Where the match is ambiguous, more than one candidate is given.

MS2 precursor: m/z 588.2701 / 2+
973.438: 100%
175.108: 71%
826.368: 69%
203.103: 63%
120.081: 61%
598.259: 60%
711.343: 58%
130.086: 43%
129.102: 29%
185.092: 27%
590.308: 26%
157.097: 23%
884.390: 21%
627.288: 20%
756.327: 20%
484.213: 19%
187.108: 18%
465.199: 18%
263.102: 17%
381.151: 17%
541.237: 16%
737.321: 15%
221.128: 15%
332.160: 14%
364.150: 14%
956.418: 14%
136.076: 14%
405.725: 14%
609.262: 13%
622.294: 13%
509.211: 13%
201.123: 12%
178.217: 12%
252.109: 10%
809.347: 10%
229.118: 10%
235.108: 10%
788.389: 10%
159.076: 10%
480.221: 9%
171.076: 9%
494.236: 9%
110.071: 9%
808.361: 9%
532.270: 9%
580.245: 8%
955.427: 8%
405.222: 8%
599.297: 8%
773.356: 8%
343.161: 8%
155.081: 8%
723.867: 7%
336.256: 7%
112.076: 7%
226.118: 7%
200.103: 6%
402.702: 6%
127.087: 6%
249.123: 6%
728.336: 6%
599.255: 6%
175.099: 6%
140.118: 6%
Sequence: TTFDLGGHEQA
Probability correct: 99%
Chemical formula: C50H74N14O19
Monoisotopic mass: 1174.5255 Da
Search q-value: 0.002
Source protein: Small COPII coat GTPase SAR1A (SAR1A, Q9NR31)
Location: 72-82
Protein's organism: Homo sapiens
Peak assignments: y9 = 973.438; a2 = 175.108; y8 = 826.368; b2 = 203.103; imm(F) = 120.081; y6 = 598.259; y7 = 711.343; b2-H2O = 185.092; y4 = 484.213; b4 = 465.199; int(FD) = 263.102; int(GGHE) = 381.151; y5 = 541.237; int(TF-CO) = 221.128; b3-H2O = 332.160; int(TFD) = 364.150; y9-NH3 = 956.418; int(DL-CO) = 201.123; int(GGH) = 252.109; y8-NH3 = 809.347; int(DL) = 229.118; int(FD-CO) = 235.108; imm(H) = 110.071; y8-H2O = 808.361; y6-H2O = 580.245; y9-H2O = 955.427; int(DLGG) = 343.161; y2-H2O = 200.103; int(TF) = 249.123

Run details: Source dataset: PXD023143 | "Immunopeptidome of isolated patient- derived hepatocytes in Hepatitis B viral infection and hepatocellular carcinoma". Species: Homo sapiens. Sample conditions: extract: HLA-I bound peptides (immunoprecipitation). Proteolytic digestion was not part of the sample preparation. The fragmentation method was HCD, and the measurements were made on Orbitrap Fusion Lumos.